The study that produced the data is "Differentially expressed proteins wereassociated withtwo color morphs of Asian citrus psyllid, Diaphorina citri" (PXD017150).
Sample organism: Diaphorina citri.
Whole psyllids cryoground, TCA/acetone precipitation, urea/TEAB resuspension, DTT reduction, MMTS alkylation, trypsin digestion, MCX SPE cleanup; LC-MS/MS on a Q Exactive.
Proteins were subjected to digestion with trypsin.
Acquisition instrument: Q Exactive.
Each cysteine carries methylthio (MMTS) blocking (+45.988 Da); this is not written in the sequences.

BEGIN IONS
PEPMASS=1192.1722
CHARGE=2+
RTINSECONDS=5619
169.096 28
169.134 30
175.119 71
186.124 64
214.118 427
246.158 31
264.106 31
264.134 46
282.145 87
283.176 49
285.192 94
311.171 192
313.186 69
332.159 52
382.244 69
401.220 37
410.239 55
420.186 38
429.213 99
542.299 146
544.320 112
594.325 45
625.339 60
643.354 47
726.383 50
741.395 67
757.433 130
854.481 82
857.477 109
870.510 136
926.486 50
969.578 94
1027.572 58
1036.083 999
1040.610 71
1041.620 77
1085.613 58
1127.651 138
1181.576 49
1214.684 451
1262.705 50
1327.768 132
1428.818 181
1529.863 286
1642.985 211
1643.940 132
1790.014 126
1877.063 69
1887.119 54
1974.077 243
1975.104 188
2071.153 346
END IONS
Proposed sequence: GGVVPPSFLTTISSAVINVGQLAR (99%)
Molecular formula: C107H179N29O32
Labelled peaks: y1 +R (175.119); y2 +A (246.158); y5 +GQL (544.320); y7 +NV (757.433); y8 +I (870.510); y9 +V (969.578); y10 +A (1040.610); y11 +S (1127.651); y12 +S (1214.684); y13 +I (1327.768); y14 +T (1428.818); y15 +T (1529.863); y17 +FL (1790.014); y18 +S (1877.063); y20 +PP (2071.153); y20^2 (1036.083); y21^2 +V (1085.613); b3 +GGV (214.118); b4 +V (313.186); b5 +P (410.239); b7 +PS (594.325); b8 +F (741.395); b9 +L (854.481); y20-NH3^2 (1027.572); a3 (186.124); a4 (285.192); a5 (382.244); internal PPS-H2O (264.134); internal PPS (282.145); internal PSF (332.159); internal PPSF (429.213); internal PPSFL (542.299); y10 isotope (1041.620)